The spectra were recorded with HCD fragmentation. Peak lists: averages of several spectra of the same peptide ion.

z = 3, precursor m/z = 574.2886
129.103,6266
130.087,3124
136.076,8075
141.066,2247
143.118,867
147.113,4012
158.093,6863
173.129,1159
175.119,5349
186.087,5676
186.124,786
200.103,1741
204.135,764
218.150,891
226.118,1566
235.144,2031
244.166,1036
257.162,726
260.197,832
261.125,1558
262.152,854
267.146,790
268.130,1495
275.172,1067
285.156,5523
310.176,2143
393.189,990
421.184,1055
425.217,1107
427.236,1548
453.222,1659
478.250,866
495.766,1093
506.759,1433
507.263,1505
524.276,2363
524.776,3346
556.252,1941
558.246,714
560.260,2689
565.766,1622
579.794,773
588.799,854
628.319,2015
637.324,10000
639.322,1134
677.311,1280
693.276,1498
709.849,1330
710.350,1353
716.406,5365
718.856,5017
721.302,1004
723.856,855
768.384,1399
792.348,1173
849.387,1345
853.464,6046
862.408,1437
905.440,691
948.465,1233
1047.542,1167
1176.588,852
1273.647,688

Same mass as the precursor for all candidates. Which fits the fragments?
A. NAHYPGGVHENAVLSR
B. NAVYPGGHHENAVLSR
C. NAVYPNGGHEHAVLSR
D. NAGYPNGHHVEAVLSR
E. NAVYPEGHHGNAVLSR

Candidate E. Matched b and y fragment ions: 4 for A, 10 for B, 11 for C, 6 for D and 16 for E.

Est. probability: 99%
Fragment matches: y1+ (175.119) | y2+ (262.152) | y7+ (716.406) | y8+ (853.464) | y8++ (427.236) | y9++ (495.766) | y10+ (1047.542) | y10++ (524.276) | y11+ (1176.588) | y11++ (588.799) | y12+ (1273.647) | y12++ (637.324) | y13++ (718.856) | y14++ (768.384) | b2+ (186.087) | b3+ (285.156) | y11-H2O++ (579.794) | y12-H2O++ (628.319) | y13-H2O++ (709.849) | b3-H2O+ (267.146) | b3-NH3+ (268.130) | a2+ (158.093) | a3+ (257.162) | int YP (261.125) | int PEGH (421.184) | int PEGHH (558.246) | imm(Y) (136.076) | y13-H2O++ isotope (710.350)